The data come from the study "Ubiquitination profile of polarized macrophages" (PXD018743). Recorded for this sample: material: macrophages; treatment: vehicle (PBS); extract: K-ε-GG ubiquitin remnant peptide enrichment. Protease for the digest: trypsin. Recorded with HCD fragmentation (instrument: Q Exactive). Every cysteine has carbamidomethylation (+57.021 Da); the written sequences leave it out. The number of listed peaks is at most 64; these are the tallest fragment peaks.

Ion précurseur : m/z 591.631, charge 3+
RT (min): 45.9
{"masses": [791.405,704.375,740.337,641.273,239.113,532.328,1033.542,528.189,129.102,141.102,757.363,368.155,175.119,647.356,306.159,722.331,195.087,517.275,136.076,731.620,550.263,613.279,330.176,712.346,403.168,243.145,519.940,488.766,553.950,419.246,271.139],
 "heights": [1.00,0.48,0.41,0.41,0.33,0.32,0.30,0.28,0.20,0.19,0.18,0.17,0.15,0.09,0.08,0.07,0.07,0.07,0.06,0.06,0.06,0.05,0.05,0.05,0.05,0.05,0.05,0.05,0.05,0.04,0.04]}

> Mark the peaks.
y1 +R 175.12
y2 +M 306.16
y3 +L 419.25
y4 +L 532.33
y5 +D 647.36
y6 +G 704.38
y7 +S 791.41
y8 +K(gg) 1033.54
y8^2+ 517.28
b2 +TH 239.11
b3 +E 368.16
b4 +C 528.19
b5 +L 641.27
b6 +V 740.34
b6-H2O 722.33
a5 613.28
a6 712.35
internal K(gg)S 330.18

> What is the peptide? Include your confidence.
THECLVK(gg)SGDLLMR - confident, 99%

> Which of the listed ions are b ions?
b2, b3, b4, b5 and b6.

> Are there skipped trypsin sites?
Zero.

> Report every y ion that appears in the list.
y1, y2, y3, y4, y5, y6, y7 and y8.